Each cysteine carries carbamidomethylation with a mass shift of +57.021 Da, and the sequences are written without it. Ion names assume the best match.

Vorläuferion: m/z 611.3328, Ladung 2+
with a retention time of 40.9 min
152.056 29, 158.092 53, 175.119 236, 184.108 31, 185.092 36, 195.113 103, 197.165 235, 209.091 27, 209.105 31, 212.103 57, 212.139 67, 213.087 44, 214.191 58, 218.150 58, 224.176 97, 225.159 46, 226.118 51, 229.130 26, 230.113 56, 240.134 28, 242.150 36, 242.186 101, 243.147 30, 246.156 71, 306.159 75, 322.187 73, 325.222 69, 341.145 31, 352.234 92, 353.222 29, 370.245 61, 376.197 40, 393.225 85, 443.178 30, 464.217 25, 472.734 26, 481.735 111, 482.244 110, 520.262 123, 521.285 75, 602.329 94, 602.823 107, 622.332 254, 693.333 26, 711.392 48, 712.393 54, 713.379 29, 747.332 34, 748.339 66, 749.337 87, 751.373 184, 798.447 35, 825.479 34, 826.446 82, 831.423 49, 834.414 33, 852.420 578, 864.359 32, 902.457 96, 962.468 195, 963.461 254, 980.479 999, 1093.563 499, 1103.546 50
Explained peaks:
y1 +R 175.119
y2 +A 246.156
y3 +F 393.225
y4 +Q 521.285
y5 +T 622.332
y6 +E 751.373
y7 +T 852.420
y8 +Q 980.479
y9 +I 1093.563
b2 +KI 242.186
b3 +Q 370.245
y1-NH3 158.092
y2-NH3 229.130
y7-H2O 834.414
y8-H2O 962.468
y8-NH3 963.461
y8-H2O^2 481.735
b2-H2O 224.176
b2-NH3 225.159
b3-H2O 352.234
b3-NH3 353.222
a2 214.191
parent-H2O^2 602.329
parent-NH3^2 602.823
int. QT-H2O 212.103
int. QT 230.113
int. IQ 242.150
Best hit: KIQTETQFAR, firm
Theoretical neutral mass: 1220.6513 Da
Taxon: Ruegeria pomeroyi
Order taken from the database: none

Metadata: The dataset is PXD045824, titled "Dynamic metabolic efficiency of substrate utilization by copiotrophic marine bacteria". Species in the dataset: Alteromonas macleodii and Ruegeria pomeroyi DSS-3. Sample details: strain: DSS-3; material: cells; medium: glucose + acetate. The proteins underwent trypsin digestion. Analysis was carried out on Orbitrap Fusion.